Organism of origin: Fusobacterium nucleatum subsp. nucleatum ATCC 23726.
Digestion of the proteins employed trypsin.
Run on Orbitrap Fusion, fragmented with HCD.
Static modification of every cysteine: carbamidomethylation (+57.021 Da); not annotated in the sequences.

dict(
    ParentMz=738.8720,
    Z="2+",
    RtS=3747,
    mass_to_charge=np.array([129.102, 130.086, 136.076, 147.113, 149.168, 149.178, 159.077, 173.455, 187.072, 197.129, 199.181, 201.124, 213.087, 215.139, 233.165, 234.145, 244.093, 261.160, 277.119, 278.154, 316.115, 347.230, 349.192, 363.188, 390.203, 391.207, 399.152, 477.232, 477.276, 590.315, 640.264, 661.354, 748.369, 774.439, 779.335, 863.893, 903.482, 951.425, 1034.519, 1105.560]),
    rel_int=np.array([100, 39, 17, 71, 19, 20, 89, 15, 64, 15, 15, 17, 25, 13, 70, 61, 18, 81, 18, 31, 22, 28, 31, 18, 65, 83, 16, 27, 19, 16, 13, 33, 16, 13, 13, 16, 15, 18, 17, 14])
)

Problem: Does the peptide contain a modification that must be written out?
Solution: No, none to report.

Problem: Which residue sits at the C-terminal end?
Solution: Lysine, written K.

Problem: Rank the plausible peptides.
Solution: KNEAMEIALNSEK (confidence 0.99)

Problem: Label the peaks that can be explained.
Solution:
m/z 129.102: y1-H2O
m/z 130.086: y1-NH3
m/z 147.113: y1
m/z 363.188: y3
m/z 477.232: y4
m/z 590.315: y5
m/z 661.354: y6
m/z 774.439: y7
m/z 903.482: y8
m/z 1034.519: y9
m/z 1105.560: y10

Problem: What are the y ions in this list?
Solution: y1, y3, y4, y5, y6, y7, y8, y9 and y10.

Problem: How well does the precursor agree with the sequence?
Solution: Expected m/z 738.8718; deviation +0.3 ppm.

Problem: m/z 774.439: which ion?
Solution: What appears at m/z 774.439 is y7, namely the last 7 residues (IALNSEK), charge 1+.

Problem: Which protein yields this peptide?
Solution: Putative adenylate-forming enzyme (paaK, D5RCS8), residues 85 to 97.